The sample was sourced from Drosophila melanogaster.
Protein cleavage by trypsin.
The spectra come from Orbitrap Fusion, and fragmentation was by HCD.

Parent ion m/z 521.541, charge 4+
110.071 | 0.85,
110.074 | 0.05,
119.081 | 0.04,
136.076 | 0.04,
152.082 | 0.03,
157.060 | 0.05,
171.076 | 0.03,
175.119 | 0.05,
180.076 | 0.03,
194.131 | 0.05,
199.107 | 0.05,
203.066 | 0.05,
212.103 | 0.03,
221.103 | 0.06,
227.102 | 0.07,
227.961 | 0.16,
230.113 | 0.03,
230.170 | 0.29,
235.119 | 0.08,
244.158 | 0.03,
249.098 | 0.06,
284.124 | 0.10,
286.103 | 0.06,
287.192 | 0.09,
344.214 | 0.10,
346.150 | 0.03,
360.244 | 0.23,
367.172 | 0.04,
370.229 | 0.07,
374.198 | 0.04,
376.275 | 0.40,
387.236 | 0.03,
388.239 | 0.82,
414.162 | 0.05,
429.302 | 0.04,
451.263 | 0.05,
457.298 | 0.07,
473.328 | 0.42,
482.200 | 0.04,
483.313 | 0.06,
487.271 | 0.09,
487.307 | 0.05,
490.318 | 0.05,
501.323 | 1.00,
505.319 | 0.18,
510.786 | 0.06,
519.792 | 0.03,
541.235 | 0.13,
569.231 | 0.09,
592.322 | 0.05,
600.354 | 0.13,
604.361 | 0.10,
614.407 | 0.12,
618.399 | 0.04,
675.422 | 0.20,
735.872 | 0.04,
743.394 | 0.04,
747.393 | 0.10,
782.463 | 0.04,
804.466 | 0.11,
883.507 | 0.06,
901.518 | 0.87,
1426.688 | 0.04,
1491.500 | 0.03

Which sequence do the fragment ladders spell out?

The precursor appears at m/z 521.541 with charge 4+; its neutral mass is 2082.135 Da.

y series, reading in from the C-terminus, initial value water plus a proton (19.018):
y1 376.275: +357.257 = K(+229.16)
y2 505.319: +129.044 = E
y3 618.399: +113.080 = L/I
y4 675.422: +57.023 = G
y5 804.466: +129.044 = E
y6 901.518: +97.052 = P
Delta mass, final y ion to intact peptide (MH+): 1181.62 = an unassigned stretch

For the b series, read from the N-terminus and start from a proton (1.007):
b1 287.192: +286.185 = G with the terminal +229.16
b2 388.239: +101.047 = T
b3 501.323: +113.084 = L/I
b4 614.407: +113.084 = L/I

Given the precursor mass, the b ion at 614.407 and the y ion at 901.518 break bonds that are 568.22 apart: an unassigned stretch

Putting the steps together: [TMT6plex]-GTLL[568.22 Da]PEGLEK[TMT6plex]. This is not a full sequence. Read L as L or I.

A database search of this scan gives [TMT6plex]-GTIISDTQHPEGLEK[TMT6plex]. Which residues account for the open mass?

568.22 = SDTQH (calculated 568.224)
Total: 2082.136 Da calculated, 2082.135 Da from the precursor.

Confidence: near certain
Fragment annotation: y1 at 376.275, y2 at 505.319, y3 at 618.399, y4 at 675.422, y5 at 804.466, y6 at 901.518, y6²⁺ at 451.263, y7²⁺ at 519.792, b1 at 287.192, b2 at 388.239, b3 at 501.323, b4 at 614.407, y2-H2O at 487.307, y2-H2O²⁺ at 244.158, y6-H2O at 883.507, y7-H2O²⁺ at 510.786, b2-H2O at 370.229, b3-H2O at 483.313, a2 at 360.244, a3 at 473.328, int PE-CO at 199.107, int SD at 203.066, int TQ-H2O at 212.103, int PE at 227.102, int TQ at 230.113, int HP at 235.119, int PEG at 284.124, int TQH at 367.172, int DTQH at 482.200, imm(H) at 110.071, whole tag at 230.170